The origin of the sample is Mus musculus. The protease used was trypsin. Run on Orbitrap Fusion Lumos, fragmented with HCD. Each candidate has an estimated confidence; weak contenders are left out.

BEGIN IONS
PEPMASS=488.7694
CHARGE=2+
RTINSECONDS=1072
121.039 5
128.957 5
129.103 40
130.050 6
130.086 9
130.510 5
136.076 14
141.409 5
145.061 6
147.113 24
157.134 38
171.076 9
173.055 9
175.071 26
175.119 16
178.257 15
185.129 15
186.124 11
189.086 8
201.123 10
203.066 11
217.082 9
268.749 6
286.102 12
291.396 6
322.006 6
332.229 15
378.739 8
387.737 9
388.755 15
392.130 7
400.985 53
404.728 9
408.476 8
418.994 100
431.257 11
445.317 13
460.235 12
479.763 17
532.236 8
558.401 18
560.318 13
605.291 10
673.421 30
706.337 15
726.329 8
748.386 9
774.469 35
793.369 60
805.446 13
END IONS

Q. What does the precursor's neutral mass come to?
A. 975.524 Da, calculated as (m/z − 1.00728) × 2.

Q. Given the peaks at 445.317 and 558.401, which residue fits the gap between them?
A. Taking the difference yields 113.084, in agreement with leucine or isoleucine (L/I), residue mass 113.084.

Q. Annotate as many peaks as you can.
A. 147.11 y1 +K | 332.23 y3 +GK | 445.32 y4 +L | 558.40 y5 +L | 673.42 y6 +D | 774.47 y7 +T | 387.74 y7++ | 431.26 y8++ +S | 203.07 b2 +DS | 129.10 y1-H2O | 130.09 y1-NH3 | 378.74 y7-H2O++ | 286.10 b3-H2O | 175.07 a2 | 479.76 parent-H2O++

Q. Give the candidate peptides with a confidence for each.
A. DSTDLLGKK
Match confidence: near certain

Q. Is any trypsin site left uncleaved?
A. It contains 1, located after K8.

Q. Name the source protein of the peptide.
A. Calcium/calmodulin-dependent protein kinase type IV (Camk4, P08414), residues 363 to 371.

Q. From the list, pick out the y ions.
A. y1, y3, y4, y5, y6, y7 and y8.